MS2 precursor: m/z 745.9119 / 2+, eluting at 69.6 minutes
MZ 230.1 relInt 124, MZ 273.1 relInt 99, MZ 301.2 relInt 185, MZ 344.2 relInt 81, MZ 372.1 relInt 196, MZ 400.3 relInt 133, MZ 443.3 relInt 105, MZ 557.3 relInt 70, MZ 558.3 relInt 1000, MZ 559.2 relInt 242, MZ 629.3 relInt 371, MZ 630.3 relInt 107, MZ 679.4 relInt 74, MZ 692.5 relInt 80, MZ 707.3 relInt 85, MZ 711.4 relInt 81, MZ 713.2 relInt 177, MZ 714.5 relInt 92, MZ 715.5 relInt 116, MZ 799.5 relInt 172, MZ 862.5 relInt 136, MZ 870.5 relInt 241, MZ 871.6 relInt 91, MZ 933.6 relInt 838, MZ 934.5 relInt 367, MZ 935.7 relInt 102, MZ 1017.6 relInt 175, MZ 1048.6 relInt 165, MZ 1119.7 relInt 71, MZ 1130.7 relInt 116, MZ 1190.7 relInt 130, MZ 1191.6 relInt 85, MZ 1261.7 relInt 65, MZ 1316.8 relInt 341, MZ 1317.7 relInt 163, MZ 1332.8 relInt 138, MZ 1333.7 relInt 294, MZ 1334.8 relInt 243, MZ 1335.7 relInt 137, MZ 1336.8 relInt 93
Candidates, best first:
#1 [TMT6plex]-AAADALGAFLADR (firm)
Modified residues: a TMT 6/10/11-plex tag on the N-terminus | Mass error: +0.0 ppm | Explained intensity: 72% | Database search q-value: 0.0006 | Species: Pelagomonas calceolata | Measured neutral mass: 1489.809 Da
Peaks accounted for: 692.5 [y6], 862.5 [y8], 933.6 [y9], 1048.6 [y10], 1119.7 [y11], 1190.7 [y12], 301.2 [b1], 443.3 [b3], 558.3 [b4], 629.3 [b5], 799.5 [b7], 870.5 [b8], 1017.6 [b9], 1130.7 [b10], 1316.8 [b12], 714.5 [a6], 273.1 [y2-NH3 or a1], 344.2 [y3-NH3 or a2], 559.2 [b4 iso1], 630.3 [b5 iso1], 871.6 [b8 iso1], 934.5 [y9 iso1], 1191.6 [y12 iso1], 1317.7 [b12 iso1]

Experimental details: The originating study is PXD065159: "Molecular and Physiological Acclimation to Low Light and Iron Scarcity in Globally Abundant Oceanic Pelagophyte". Organism of origin: Pelagomonas calceolata. Conditions of this sample: strain: CCMP1756; material: cells; medium: Aquil synthetic seawater; mixed conditions: iron replete, deplete and resupply at high and low light, day and night, plus pooled reference; fraction: 4. Proteolysis: trypsin. MS/MS on LTQ Orbitrap Velos, fragmentation by CID. Fragment tolerance: 0.5 m/z.